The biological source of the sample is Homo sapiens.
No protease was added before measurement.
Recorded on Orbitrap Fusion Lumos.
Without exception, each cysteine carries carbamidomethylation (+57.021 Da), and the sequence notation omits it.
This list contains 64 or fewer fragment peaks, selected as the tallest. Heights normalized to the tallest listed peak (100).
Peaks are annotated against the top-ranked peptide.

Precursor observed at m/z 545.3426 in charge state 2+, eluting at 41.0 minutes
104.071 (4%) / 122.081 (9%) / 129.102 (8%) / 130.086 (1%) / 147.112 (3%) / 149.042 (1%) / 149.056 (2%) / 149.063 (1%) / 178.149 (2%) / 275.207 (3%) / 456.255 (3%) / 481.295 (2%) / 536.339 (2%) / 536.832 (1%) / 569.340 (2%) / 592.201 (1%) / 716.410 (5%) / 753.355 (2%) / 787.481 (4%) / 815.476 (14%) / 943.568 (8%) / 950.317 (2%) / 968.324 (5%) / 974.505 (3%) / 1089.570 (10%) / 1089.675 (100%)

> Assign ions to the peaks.
parent at 1089.675, b7 at 815.476, b8 at 943.568, y1-H2O at 129.102, b6 at 716.410, a7 at 787.481, y1 at 147.112, b4 at 456.255, y2 at 275.207, b5 at 569.340, parent-H2O++ at 536.339, y1-NH3 at 130.086, parent-NH3++ at 536.832

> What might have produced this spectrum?
RIADIFVKK, probability 0.99

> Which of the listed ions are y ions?
y1 and y2.

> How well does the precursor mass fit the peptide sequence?
Computed m/z 545.3426, giving 0.0 ppm error.

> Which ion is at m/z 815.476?
The m/z 815.476 peak is b7, meaning the first 7 residues (RIADIFV), charge 1+.

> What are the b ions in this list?
b4, b5, b6, b7 and b8.